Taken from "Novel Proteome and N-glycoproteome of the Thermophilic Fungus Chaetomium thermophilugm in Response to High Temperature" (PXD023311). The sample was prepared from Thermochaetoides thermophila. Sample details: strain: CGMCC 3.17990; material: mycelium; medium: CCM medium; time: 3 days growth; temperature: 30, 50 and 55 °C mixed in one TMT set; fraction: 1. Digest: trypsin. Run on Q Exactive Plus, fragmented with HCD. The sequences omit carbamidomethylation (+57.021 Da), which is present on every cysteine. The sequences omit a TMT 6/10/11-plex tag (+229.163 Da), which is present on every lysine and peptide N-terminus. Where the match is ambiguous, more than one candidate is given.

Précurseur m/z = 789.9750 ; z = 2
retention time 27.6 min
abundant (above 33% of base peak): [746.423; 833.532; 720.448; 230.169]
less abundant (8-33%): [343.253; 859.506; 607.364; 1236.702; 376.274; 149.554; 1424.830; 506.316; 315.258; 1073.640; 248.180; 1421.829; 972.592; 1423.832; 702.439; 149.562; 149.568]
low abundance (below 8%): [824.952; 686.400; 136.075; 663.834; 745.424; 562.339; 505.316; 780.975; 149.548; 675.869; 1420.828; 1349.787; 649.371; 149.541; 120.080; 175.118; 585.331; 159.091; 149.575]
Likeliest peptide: IYTLLPSGEK, probability 0.99
Modifications: only the fixed ones; Mass error: -5.1 ppm; Share of listed intensity explained: 73%; Bonds covered: 9 of 9
Ion assignments: y5 746.42, b5 833.53, b4 720.45, cleaved tag 230.17, b1 343.25, y6 859.51, b3 607.36, y9 1236.70, y1 376.27, b2 506.32, a1 315.26, y8 1073.64, y7 972.59, b4-H2O 702.44, Y immonium 136.08, y3 562.34, y2 505.32, prec-H2O(2+) 780.98, y4 649.37